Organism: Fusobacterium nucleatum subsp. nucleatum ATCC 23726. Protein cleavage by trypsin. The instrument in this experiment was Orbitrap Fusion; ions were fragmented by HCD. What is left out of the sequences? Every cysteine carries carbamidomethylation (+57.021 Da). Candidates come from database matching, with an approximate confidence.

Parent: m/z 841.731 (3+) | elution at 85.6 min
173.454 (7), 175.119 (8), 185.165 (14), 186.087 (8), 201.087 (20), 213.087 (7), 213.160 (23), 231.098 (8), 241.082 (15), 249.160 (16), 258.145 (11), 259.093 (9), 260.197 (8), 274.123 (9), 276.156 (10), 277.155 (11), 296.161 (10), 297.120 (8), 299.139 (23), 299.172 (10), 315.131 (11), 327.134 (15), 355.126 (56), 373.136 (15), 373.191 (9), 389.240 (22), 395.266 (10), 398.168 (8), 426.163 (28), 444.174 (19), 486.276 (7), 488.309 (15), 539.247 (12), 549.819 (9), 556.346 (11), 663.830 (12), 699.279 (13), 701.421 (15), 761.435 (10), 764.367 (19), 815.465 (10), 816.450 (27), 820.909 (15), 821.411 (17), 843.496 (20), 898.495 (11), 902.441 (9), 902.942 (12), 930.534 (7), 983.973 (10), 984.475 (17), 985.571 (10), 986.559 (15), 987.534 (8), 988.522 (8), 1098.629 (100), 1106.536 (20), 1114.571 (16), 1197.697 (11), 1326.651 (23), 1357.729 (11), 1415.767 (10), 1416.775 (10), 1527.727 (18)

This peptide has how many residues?
Residue count: 22.

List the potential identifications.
{"EENAIYYLGGSPDSEHMRDVLK": "near certain, 99%"}

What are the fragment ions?
231.10 is a2; 241.08 is b2-H2O; 259.09 is b2; 260.20 is y2; 297.12 is int. ENA-H2O; 299.17 is int. NAI; 315.13 is int. ENA; 355.13 is b3-H2O; 373.14 is b3; 426.16 is b4-H2O; 444.17 is b4; 539.25 is b5-H2O; 663.83 is y11²⁺; 761.44 is y6; 764.37 is y14²⁺; 820.91 is y15²⁺; 821.41 is y15²⁺ isotope; 898.50 is y7; 902.44 is y16²⁺; 902.94 is y16²⁺ isotope; 983.97 is y17²⁺; 984.48 is y17²⁺ isotope; 1114.57 is y9; 1326.65 is y11; 1527.73 is y14
Apparently also in the isolation window: VIICVPAGITQVEKR/2 at m/z 841.99, with 175.12 is y1; 213.16 is b2; 486.28 is b4; 930.53 is y8; 1098.63 is y10; 1197.70 is y11; 1357.73 is y12